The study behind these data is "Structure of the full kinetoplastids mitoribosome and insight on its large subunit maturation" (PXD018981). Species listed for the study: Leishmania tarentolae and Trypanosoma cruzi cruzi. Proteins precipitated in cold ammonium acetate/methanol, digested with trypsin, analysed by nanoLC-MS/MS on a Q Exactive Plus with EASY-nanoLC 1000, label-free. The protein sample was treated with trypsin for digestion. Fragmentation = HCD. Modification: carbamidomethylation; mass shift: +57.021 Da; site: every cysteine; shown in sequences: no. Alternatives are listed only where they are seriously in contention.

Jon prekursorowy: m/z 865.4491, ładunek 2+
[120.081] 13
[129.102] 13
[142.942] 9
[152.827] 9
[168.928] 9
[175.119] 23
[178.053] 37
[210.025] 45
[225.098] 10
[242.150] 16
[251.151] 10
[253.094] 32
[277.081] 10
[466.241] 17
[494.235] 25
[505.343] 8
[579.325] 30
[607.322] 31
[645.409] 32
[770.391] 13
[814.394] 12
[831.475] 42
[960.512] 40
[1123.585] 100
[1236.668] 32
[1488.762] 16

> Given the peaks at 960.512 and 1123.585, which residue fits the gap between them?
They sit 163.073 apart, and that matches tyrosine (Y) (residue mass 163.063).

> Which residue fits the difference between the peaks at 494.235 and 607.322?
It works out to 113.087, which fits leucine or isoleucine (L/I) (residue mass 113.084).

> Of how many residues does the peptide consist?
Number of residues: 14.

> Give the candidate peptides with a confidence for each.
LQDHLYEGEPLFLR [secure, 99%]

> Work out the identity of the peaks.
120.08 is F immonium | 175.12 is y1 | 225.10 is int DH-CO | 242.15 is b2 | 251.15 is int HL | 253.09 is int DH | 466.24 is a4 | 494.24 is b4 | 579.33 is a5 | 607.32 is b5 | 645.41 is y5 | 770.39 is b6 | 831.48 is y7 | 960.51 is y8 | 1123.59 is y9 | 1236.67 is y10 | 1488.76 is y12

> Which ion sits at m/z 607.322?
The signal at m/z 607.322 is annotated b5: the first 5 residues (LQDHL), charge 1+.